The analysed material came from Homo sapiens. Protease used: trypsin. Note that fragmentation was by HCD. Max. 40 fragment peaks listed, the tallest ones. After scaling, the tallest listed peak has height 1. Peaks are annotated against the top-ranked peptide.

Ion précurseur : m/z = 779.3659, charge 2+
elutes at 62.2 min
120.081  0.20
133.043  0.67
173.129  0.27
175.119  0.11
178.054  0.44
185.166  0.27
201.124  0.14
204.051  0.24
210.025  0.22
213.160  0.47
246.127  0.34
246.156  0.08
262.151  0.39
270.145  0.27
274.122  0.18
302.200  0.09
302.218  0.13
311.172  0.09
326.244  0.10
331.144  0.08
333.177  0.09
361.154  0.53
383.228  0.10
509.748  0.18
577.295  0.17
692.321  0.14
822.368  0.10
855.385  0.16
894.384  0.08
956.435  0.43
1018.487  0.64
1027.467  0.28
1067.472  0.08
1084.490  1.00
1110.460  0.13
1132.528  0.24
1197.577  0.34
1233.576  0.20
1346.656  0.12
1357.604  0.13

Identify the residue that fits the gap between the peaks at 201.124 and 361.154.
Between the peaks lies a gap of 160.030, matching cysteine (C) with carbamidomethylation, for which the residue mass is 160.031.

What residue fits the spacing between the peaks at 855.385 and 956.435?
The difference is 101.050, which corresponds to threonine (T), residue mass 101.048.

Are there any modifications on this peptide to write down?
Yes: carbamidomethylation on C3.

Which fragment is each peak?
{"y1 +R": 175.119, "y2 +S": 262.151, "y5 +VTD": 577.295, "y6 +D": 692.321, "y7 +Y": 855.385, "y8 +T": 956.435, "y9 +A": 1027.467, "y10 +G": 1084.490, "y11 +I": 1197.577, "y12 +C[Carbamidomethyl]": 1357.604, "b2 +SL": 201.124, "b3 +C[Carbamidomethyl]": 361.154, "y10-NH3": 1067.472, "a2": 173.129, "internal LC[Carbamidomethyl]-CO": 246.127, "internal LC[Carbamidomethyl]": 274.122, "internal C[Carbamidomethyl]IG": 331.144, "Imm-C(cam)": 133.043}

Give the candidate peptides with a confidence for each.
{"SLC[Carbamidomethyl]IGATYDVTDSR": "secure, 99%"}
Looks chimeric with: IVLTNPVC[Carbamidomethyl]TEVGEK (2+), giving b2 213.160, b3 326.244, y3 333.177, y7 822.368, y9 1018.487, y10 1132.528, y11 1233.576, y12 1346.656